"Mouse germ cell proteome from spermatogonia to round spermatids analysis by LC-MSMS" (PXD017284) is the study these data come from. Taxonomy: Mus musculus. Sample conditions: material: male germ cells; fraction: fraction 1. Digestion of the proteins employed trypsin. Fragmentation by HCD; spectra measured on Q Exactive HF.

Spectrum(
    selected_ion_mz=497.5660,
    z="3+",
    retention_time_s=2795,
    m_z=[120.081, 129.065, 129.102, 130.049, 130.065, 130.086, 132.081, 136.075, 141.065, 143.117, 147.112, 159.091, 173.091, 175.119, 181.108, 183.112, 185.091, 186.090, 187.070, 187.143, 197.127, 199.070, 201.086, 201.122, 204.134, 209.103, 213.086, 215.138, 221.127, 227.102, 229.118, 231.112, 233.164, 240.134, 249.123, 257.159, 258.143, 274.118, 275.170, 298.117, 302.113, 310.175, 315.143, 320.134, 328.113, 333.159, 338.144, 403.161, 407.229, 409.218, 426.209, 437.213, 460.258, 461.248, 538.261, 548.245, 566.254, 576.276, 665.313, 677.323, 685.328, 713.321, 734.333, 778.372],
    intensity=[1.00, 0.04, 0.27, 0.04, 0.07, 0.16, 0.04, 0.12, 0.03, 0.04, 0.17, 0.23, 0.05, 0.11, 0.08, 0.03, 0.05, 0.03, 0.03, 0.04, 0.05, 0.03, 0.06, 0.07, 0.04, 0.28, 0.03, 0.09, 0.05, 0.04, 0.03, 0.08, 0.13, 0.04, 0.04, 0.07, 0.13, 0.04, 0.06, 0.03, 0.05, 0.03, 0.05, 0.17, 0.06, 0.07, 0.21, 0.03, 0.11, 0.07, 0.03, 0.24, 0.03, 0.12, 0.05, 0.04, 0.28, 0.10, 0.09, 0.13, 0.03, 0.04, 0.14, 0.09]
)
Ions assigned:
y1 +K: 147.112
y2 +Q: 275.170
y3 +W: 461.248
y4 +D: 576.276
y5 +T: 677.323
y6 +T: 778.372
b2 +HA: 209.103
b3 +E: 338.144
b4 +V: 437.213
b5 +E: 566.254
b6 +F: 713.321
y1-H2O: 129.102
y1-NH3: 130.086
y2-H2O: 257.159
y2-NH3: 258.143
b3-H2O: 320.134
b5-H2O: 548.245
a2: 181.108
a4: 409.218
a5: 538.261
a6: 685.328
int AE-CO: 173.091
int AE: 201.086
int EV-CO: 201.122
int FT-CO: 221.127
int EV: 229.118
int FT-H2O: 231.112
int FT: 249.123
int DW-CO: 274.118
int DW: 302.113
int WQ: 315.143
int TDW: 403.161
immonium F: 120.081
immonium W: 159.091
Best candidate: HAEVEFTTDWQK [almost certain, 99%]
Mods: none
Monoisotopic mass: 1489.6838 Da
Share of listed intensity explained: 73%
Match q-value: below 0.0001
Source protein: CCA tRNA nucleotidyltransferase 1, mitochondrial (Trnt1, Q8K1J6)
Protein positions: 135-146
Species: Mus musculus
Precursor neutral mass: 1489.676 Da
Stretches of unproven order: H1-A2